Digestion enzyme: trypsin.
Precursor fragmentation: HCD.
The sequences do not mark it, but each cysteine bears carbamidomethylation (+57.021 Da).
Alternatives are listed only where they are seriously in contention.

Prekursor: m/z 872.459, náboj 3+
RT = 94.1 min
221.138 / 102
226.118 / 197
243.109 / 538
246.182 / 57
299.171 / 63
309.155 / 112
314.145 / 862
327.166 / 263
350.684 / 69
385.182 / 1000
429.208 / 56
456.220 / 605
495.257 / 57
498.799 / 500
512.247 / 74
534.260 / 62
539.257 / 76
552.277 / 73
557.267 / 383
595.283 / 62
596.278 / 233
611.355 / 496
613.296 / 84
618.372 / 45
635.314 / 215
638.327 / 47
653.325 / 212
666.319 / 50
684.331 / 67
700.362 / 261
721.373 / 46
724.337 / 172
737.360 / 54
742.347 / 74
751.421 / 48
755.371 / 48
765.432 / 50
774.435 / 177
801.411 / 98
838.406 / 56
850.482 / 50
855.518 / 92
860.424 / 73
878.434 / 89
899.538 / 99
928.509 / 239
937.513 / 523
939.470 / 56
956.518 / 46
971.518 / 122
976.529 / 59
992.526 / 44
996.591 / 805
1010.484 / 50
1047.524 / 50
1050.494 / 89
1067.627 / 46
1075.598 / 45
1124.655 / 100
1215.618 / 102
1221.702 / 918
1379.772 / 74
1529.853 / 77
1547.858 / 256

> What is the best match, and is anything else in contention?
[Carbamyl]-GAAAAATGQPGTAPAGTPGAPPLAGMAIVK
Match confidence: very high, 99%

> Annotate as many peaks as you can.
- 246.182: y2
- 899.538: y9
- 996.591: y10
- 498.799: y10^2+
- 1067.627: y11
- 1124.655: y12
- 1221.702: y13
- 611.355: y13^2+
- 1379.772: y15
- 1547.858: y17
- 774.435: y17^2+
- 937.513: y21^2+
- 243.109: b3
- 314.145: b4
- 385.182: b5
- 456.220: b6
- 557.267: b7
- 742.347: b9
- 1529.853: y17-H2O
- 765.432: y17-H2O^2+
- 928.509: y21-H2O^2+
- 539.257: b7-H2O
- 596.278: b8-H2O
- 724.337: b9-H2O
- 1050.494: b13-H2O
- 226.118: QP internal
- 327.166: PGTA internal
- 495.257: PGTAPA internal

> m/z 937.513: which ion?
Peak m/z 937.513 -> y21^2+: the last 21 residues (PGTAPAGTPGAPPLAGMAIVK), charge 2+.

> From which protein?
Transcription intermediary factor 1-beta (TRIM28, Q13263), residues 525 to 554.

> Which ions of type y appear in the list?
y2, y9, y10, y11, y12, y13, y15, y17 and y21.

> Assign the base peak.
It is b5 at m/z 385.182: the first 5 residues (GAAAA), charge 1+.